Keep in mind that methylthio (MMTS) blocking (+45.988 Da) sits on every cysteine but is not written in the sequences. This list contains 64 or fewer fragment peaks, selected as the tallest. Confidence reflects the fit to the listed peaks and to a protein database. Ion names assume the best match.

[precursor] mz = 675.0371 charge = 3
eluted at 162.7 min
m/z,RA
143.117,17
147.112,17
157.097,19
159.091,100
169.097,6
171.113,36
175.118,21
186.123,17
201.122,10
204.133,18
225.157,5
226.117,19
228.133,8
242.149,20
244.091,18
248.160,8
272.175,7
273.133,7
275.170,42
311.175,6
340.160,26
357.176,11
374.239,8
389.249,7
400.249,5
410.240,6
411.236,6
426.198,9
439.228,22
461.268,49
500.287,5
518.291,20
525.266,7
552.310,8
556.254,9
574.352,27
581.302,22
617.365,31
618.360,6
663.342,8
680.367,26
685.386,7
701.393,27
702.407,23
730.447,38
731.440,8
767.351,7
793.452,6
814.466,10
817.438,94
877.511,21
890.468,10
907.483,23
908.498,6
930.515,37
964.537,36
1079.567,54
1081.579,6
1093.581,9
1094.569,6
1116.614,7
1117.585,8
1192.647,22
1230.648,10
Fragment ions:
- 143.117: a2
- 147.112: y1
- 159.091: immonium W
- 169.097: internal AP
- 171.113: b2
- 186.123: y2-H2O
- 201.122: internal IS
- 204.133: y2
- 226.117: internal PQ
- 228.133: internal LN
- 242.149: b3
- 244.091: internal DQ
- 275.170: y3
- 340.160: internal PQN
- 357.176: internal IDQ
- 374.239: y4
- 439.228: internal PQNV
- 461.268: y5
- 552.310: internal PQNVL
- 574.352: y6
- 581.302: b6
- 663.342: b7-NH3
- 680.367: b7
- 685.386: y7-NH3
- 702.407: y7
- 793.452: b8
- 817.438: y8
- 890.468: b9-NH3
- 907.483: b9
- 930.515: y9
- 1093.581: b10
- 1116.614: y10
- 1230.648: y11
Putative peptide: VAAPQNVLNWIDQISVAGK
Confidence: very high, 99%
Chemical formula: C91H147N25O27 | Precursor error: -0.2 ppm | Explained intensity: 64% | Cleavages seen: 15 of 18 | Organism: Saccharomyces cerevisiae | Precursor neutral mass: 2022.089 Da | Order not shown by the fragments: V1-A2, P4-N6

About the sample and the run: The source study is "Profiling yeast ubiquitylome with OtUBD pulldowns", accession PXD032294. The sample was taken from Saccharomyces cerevisiae. Digestion protease: trypsin. MS instrument: Q Exactive.